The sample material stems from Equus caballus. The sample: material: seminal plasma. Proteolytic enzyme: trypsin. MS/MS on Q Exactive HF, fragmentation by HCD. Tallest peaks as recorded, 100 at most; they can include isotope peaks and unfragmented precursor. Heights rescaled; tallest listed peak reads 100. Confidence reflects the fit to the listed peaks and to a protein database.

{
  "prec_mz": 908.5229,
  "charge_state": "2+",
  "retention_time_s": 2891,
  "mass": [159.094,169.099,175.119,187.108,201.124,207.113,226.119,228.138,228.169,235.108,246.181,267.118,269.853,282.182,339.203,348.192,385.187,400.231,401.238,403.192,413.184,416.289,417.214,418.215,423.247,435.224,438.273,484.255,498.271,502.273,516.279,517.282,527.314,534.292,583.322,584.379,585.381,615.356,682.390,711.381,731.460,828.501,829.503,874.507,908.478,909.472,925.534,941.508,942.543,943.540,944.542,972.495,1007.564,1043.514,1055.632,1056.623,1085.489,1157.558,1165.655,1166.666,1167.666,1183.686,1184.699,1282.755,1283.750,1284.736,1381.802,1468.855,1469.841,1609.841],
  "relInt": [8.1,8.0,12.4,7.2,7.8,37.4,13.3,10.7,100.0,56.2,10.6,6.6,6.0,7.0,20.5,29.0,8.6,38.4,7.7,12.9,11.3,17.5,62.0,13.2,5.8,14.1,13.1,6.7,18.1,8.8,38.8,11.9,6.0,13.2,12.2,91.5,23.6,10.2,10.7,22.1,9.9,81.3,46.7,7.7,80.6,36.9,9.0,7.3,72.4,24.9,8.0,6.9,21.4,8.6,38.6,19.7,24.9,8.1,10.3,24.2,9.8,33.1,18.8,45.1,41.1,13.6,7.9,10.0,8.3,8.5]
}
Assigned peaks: 246.18 [y2]; 416.29 [y4]; 584.38 [y6]; 828.50 [y8]; 942.54 [y9]; 1055.63 [y10]; 1183.69 [y11]; 1282.76 [y12]; 1468.86 [y14]; 235.11 [b2]; 348.19 [b3]; 435.22 [b4]; 534.29 [b5]; 874.51 [b8]; 228.17 [y2-H2O]; 1166.67 [y11-NH3]; 417.21 [b4-H2O]; 516.28 [b5-H2O]; 615.36 [b6-H2O]; 207.11 [a2]; 169.10 [int(PA)]; 187.11 [int(SV)]; 201.12 [int(LS)]; 226.12 [int(PAG)]; 339.20 [int(PAGL)]; 438.27 [int(PAGLV)]; 583.32 [int(PFPAGL)]; 418.22 [b4-H2O 13C]; 517.28 [b5-H2O 13C]; 585.38 [y6 13C]; 829.50 [y8 13C]; 943.54 [y9 13C]; 944.54 [y9 13C2]; 1167.67 [y11-NH3 13C]; 1184.70 [y11 13C]; 1283.75 [y12 13C]
Proposed sequence: SFLSVVQLNPFPAGLVK (0.99)
Mods: none
Monoisotopic mass: 1815.0295 Da
Intensity explained: 69%
Backbone bonds with an ion: 11 of 16
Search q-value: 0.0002
Source protein: Prominin 2 (PROM2, F6U065)
Location: 146-162
Protein's organism: Equus caballus
Order not fixed by the main ion series: S1-F2, P10-F11, P12-A13, G14-L15, V16-K17